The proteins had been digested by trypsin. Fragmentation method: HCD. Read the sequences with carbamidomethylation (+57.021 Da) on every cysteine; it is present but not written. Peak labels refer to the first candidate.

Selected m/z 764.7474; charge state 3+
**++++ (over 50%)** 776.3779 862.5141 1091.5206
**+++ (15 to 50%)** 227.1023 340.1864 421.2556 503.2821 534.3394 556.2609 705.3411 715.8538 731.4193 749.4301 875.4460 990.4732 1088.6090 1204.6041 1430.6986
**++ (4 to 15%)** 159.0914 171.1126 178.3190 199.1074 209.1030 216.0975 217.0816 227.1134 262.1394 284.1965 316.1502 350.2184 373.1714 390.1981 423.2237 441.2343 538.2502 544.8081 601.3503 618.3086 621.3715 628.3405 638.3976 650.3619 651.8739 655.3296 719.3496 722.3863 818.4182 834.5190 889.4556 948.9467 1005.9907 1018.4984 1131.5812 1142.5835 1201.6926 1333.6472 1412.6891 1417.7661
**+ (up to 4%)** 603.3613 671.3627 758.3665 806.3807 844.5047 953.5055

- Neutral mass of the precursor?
  2291.220 Da; that is (m/z − 1.00728) times 3.

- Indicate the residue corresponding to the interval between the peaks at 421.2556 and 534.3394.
  The interval measures 113.0838 and matches leucine or isoleucine (L/I), residue mass 113.0841.

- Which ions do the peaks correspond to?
  171.11 -> internal-VA | 199.11 -> internal-PE-CO | 209.10 -> internal-HA | 216.10 -> internal-SQ | 217.08 -> internal-TD | 227.10 -> internal-PE | 262.14 -> y2+ | 316.15 -> internal-TDV | 340.19 -> internal-LPE | 350.22 -> b3+ | 373.17 -> y3-NH3+ | 390.20 -> y3+ | 421.26 -> b4+ | 441.23 -> internal-PELT | 503.28 -> y4+ | 534.34 -> b5+ | 544.81 -> b10++ | 556.26 -> internal-PELTD | 601.35 -> b11++ | 603.36 -> b6-H2O+ | 618.31 -> y5+ | 621.37 -> b6+ | 651.87 -> b12++ | 655.33 -> internal-PELTDV | 705.34 -> y6+ | 715.85 -> y13++ | 731.42 -> b7-H2O+ | 749.43 -> b7+ | 758.37 -> y7-H2O+ | 776.38 -> y7+ | 834.52 -> a8+ | 844.50 -> b8-H2O+ | 862.51 -> b8+ | 875.45 -> y8+ | 990.47 -> y9+ | 1088.61 -> b10+ | 1091.52 -> y10+ | 1201.69 -> b11+ | 1204.60 -> y11+ | 1333.65 -> y12+ | 1412.69 -> y13-H2O+ | 1417.77 -> b13+ | 1430.70 -> y13+

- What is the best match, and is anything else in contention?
  1. LVHALSQLPELTDVASDLQDK: 90%